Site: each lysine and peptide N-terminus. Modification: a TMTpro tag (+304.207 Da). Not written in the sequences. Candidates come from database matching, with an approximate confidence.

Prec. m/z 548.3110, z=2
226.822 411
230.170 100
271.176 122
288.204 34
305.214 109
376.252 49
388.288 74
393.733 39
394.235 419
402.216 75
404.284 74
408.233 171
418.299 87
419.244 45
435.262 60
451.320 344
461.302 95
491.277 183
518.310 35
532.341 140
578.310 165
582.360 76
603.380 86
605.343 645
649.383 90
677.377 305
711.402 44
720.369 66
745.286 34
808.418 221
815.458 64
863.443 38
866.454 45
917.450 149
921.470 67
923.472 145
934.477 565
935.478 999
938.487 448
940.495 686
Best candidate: ADSVMLR
Confidence: 99%
Modified residues: only the fixed ones
Formula: C40[13C]7H83N11[15N]2O14S
Error: -0.4 ppm
Intensity explained: 28%
Taxon: Bdellovibrio bacteriovorus
Order not shown by the fragments: L6-R7
Fragment matches:
mz,ion
271.176,y2-NH3
288.204,y2
305.214,cleaved tag
376.252,b1
402.216,y3-NH3
419.244,y3
491.277,b2
518.310,y4
578.310,b3
605.343,y5
649.383,a4
677.377,b4
720.369,y6
808.418,b5

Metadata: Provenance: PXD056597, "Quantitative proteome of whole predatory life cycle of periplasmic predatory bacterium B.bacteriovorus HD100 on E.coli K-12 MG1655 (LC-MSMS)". organism=Bdellovibrio bacteriovorus HD100. Experimental condition: strain: HD100 and K-12 MG1655; material: cell pellet; genotype: wild type; medium: Ca/HEPES buffer. Digest: trypsin. Which instrument? Orbitrap Fusion Lumos.